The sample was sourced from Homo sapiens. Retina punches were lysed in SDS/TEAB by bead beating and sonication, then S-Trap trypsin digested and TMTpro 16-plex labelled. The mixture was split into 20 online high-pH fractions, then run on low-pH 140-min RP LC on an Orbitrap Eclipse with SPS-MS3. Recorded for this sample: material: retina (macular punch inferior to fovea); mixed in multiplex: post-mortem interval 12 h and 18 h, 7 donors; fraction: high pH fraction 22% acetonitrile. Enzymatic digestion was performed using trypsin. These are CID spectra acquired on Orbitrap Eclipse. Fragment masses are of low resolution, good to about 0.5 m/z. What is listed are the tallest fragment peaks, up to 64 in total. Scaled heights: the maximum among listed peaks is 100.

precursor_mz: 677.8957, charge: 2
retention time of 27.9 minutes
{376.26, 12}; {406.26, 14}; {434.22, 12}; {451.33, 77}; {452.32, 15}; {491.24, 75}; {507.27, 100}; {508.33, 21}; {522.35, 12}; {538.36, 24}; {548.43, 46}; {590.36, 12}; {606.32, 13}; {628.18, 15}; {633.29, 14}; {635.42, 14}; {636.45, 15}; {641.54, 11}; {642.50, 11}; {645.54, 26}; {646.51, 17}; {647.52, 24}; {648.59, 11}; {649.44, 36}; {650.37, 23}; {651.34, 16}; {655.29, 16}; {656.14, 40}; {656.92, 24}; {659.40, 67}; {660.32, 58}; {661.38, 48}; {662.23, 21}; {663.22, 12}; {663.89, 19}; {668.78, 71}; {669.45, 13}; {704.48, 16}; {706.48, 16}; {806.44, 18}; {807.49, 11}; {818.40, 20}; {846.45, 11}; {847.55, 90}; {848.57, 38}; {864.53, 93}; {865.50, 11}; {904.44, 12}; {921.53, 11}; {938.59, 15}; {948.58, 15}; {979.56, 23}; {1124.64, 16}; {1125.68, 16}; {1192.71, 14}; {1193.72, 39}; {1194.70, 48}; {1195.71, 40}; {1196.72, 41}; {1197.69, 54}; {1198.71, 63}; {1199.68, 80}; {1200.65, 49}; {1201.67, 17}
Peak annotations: 376.26 = b1; 451.33 = y1; 452.32 = y1 isotope; 491.24 = b2; 548.43 = b3; 649.44 = y3; 668.78 = precursor-H2O 2+; 706.48 = y4; 807.49 = y5; 864.53 = y6; 865.50 = y6 isotope; 904.44 = b7; 979.56 = y7
Match: [TMTpro]-ADGTGPTK[TMTpro] (prob. 90%); alternatively [TMTpro]-ADGEGIGK[TMTpro] (prob. 10%)
Different peptides fit this precursor.
Calculated mass: 1353.7749 Da; Precursor mass error: +1.4 ppm; Bonds covered: 6 of 7; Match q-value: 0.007; Organism: Homo sapiens